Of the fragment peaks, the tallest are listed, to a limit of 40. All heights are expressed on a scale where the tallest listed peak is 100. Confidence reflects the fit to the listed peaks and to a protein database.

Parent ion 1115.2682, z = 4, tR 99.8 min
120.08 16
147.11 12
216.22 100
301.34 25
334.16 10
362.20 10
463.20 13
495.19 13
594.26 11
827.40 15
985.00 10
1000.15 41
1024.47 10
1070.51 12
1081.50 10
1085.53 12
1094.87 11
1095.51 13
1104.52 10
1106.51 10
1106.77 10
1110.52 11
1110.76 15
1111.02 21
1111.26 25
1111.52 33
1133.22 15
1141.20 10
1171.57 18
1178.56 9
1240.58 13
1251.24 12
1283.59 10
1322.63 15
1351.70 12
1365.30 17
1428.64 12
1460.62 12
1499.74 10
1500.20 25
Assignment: not identified

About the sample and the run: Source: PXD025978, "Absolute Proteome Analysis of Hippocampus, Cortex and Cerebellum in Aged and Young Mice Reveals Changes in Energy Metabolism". The sample was sourced from Mus musculus. Sample details: strain: C57BL/10J; extract: SDS lysate, MED FASP LysC and trypsin digest. Enzymatic digestion was performed using trypsin. Peptides were fragmented with HCD and the spectra were recorded on Q Exactive HF.